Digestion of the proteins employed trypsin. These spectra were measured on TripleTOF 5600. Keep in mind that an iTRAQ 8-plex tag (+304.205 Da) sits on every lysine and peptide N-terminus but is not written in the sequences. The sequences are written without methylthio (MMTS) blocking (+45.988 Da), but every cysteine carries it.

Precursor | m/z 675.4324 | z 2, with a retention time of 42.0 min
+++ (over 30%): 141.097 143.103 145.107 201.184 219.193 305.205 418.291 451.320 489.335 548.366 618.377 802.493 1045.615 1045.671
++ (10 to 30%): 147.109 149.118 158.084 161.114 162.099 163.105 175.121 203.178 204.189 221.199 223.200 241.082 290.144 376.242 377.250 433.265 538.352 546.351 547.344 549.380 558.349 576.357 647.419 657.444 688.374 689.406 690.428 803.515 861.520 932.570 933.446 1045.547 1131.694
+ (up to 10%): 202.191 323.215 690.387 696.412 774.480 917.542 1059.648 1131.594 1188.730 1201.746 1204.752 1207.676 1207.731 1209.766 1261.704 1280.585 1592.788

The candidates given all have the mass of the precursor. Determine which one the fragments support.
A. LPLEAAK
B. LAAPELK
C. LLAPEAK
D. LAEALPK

D
Match counts for b and y ions: 3 for A, 5 for B, 3 for C and 9 for D.

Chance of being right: 95%
Ion assignments:
| m/z | ion |
|---|---|
| 451.320 | y1 +K |
| 548.366 | y2 +P |
| 861.520 | y5 +EAL |
| 932.570 | y6 +A |
| 418.291 | b1 +L |
| 489.335 | b2 +A |
| 618.377 | b3 +E |
| 689.406 | b4 +A |
| 802.493 | b5 +L |